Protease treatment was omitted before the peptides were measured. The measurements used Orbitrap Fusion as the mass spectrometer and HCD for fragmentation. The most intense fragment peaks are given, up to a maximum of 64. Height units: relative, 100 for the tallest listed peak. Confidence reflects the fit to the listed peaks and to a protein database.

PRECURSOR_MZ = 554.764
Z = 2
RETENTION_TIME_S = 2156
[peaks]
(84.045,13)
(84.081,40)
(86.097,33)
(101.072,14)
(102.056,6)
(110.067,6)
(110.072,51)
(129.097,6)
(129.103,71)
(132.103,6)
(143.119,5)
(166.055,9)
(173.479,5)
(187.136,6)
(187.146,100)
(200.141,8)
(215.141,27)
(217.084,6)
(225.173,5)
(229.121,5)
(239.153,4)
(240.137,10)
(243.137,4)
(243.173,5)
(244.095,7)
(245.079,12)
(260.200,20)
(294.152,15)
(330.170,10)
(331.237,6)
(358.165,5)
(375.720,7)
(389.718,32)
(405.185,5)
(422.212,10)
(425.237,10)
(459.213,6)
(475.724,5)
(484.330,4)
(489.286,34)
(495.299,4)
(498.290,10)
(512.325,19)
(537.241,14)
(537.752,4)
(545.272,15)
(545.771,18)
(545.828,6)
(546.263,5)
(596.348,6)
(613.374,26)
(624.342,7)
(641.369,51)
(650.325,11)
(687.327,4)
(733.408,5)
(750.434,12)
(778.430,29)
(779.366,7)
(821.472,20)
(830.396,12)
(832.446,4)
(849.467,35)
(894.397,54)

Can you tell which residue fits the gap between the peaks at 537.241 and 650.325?
Observed 113.084, residue mass 113.084, matched to leucine or isoleucine (L/I).

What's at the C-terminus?
Methionine (M).

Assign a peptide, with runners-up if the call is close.
TLDELDQKM(+15.99) - 99%

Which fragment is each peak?
84.045: imm(E-18), 84.081: imm(K-17), 86.097: imm(L/I), 101.072: imm(Q), 102.056: imm(E), 166.055: y1, 187.146: a2, 215.141: b2, 294.152: y2, 330.170: b3, 358.165: internal LDE, 405.185: y3-17, 422.212: y3, 459.213: b4, 537.241: y4, 650.325: y5, 687.327: b6, 779.366: y6, 830.396: y7-64, 894.397: y7
Probable second peptide in the scan: RLLEEHAKL (2+, m/z 554.83): 132.103: y1, 260.200: y2, 331.237: y3, 512.325: b4, 641.369: b5, 778.430: b6, 849.467: b7